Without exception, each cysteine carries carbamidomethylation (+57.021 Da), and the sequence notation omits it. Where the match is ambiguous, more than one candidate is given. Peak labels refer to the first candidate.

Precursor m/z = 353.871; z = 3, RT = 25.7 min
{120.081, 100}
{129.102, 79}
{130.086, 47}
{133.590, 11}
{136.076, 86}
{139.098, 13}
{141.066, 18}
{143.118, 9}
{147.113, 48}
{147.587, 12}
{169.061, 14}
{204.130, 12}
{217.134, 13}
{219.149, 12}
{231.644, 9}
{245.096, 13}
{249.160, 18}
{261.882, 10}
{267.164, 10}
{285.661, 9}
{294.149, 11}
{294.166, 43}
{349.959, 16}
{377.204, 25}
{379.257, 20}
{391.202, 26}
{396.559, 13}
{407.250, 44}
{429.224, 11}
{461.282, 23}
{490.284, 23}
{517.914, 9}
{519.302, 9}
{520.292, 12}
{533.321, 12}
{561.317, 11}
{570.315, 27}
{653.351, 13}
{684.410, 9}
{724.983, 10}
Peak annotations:
147.113,y1
377.204,y3
490.284,y4
653.351,y5
294.166,b2
147.587,b2++
407.250,b3
204.130,b3++
570.315,b4
285.661,b4++
129.102,y1-H2O
130.086,y1-NH3
379.257,a3
136.076,imm Y
Best hit: RHLYLTEK
Estimated probability: 0.98
Also possible: none found
Mods: none | Elemental formula: C48H78N14O13 | Calculated mass: 1058.5873 Da | Explained intensity: 54% | Cleavages seen: 5 of 7 | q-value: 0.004 | Termini: one end was not made by the enzyme | Stretches of unproven order: R1-H2, T6-E7

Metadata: Peptides were generated by digestion with trypsin. Recorded with HCD fragmentation (instrument: Orbitrap Exploris 480).